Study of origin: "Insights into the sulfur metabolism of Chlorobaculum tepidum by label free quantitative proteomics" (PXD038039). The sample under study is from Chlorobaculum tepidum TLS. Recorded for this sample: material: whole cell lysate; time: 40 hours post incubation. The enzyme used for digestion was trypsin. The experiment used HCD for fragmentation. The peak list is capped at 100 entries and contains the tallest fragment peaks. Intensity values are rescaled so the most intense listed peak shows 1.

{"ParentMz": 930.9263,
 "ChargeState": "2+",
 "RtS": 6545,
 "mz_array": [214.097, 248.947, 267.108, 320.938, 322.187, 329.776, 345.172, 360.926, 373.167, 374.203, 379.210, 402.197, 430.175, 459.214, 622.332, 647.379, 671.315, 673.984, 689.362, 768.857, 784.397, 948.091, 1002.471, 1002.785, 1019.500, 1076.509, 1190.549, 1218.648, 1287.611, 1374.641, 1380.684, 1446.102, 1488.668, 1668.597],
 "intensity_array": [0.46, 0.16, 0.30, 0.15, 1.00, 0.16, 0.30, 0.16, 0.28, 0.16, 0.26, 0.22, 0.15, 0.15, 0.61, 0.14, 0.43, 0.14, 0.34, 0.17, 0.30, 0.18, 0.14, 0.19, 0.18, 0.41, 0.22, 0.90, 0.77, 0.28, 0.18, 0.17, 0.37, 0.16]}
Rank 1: WWNSPNGPANDGKDFR
Reliability: confident
Modified residues: none
Chemical formula: C83H113N25O25
Calculated monoisotopic mass: 1859.8339 Da
Explained intensity: 46%
Bond coverage: 8 of 15
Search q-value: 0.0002
Protein match: Porin domain-containing protein (CT0893, Q8KE01)
Organism: Chlorobaculum tepidum
Peptide ends: one end was not made by the enzyme
Stretches of unproven order: P8-D11, G12-D14, F15-R16
Annotation: 322.187 = y(2) | 345.172 = a(2) | 373.167 = b(2) | 459.214 = a(3) | 622.332 = y(5) | 1002.471 = y(9)-NH3 | 1019.500 = y(9) | 1076.509 = y(10) | 1190.549 = y(11) | 1287.611 = y(12) | 1374.641 = y(13) | 1488.668 = y(14)